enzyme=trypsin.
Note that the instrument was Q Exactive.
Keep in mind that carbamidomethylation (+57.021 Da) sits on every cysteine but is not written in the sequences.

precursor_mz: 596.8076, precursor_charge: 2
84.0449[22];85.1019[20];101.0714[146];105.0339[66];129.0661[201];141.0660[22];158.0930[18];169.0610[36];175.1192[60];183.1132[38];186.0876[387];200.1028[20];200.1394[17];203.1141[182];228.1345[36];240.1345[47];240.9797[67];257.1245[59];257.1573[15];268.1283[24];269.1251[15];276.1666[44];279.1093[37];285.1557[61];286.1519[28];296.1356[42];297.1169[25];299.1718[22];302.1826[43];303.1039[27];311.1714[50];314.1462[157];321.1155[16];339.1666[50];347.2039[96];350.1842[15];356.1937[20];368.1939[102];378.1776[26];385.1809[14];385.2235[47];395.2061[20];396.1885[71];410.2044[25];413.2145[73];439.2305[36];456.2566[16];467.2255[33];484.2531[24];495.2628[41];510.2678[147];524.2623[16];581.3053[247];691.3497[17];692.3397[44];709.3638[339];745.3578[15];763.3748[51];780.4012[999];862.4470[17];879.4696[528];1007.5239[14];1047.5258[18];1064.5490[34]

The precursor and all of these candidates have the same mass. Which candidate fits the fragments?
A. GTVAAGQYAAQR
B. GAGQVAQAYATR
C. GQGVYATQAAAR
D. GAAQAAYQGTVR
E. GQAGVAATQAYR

The peptide is GAGQVAQAYATR (B). In terms of matched b and y ions, the counts are 1 for A, 15 for B, 3 for C, 4 for D and 10 for E.

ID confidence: 99%
Explained peaks:
m/z 780.40: y7
m/z 879.47: y8
m/z 186.09: b3
m/z 709.36: y6
m/z 581.31: y5
m/z 129.07: b2
m/z 314.15: b4
m/z 510.27: y4
m/z 101.07: a2
m/z 347.20: y3
m/z 413.21: b5
m/z 396.19: b5-NH3
m/z 285.16: internal GQV
m/z 175.12: y1
m/z 257.12: internal AGQ
m/z 763.37: y7-NH3
m/z 276.17: y2
m/z 692.34: y6-NH3
m/z 296.14: b4-H2O
m/z 495.26: y9-H2O++
m/z 228.13: internal QV
m/z 1064.55: y10
m/z 467.23: b6-NH3
m/z 286.15: a4
m/z 297.12: b4-NH3
m/z 484.25: b6
m/z 84.04: imm(Q-NH3)
m/z 299.17: internal QVA
m/z 200.10: internal AQ
m/z 356.19: internal AGQV
m/z 395.21: b5-H2O
m/z 158.09: a3
m/z 1047.53: y10-NH3
m/z 862.45: y8-NH3
m/z 200.14: internal QV-CO
m/z 691.35: y6-H2O
m/z 456.26: a6
m/z 524.26: y10-NH3++
m/z 1007.52: y9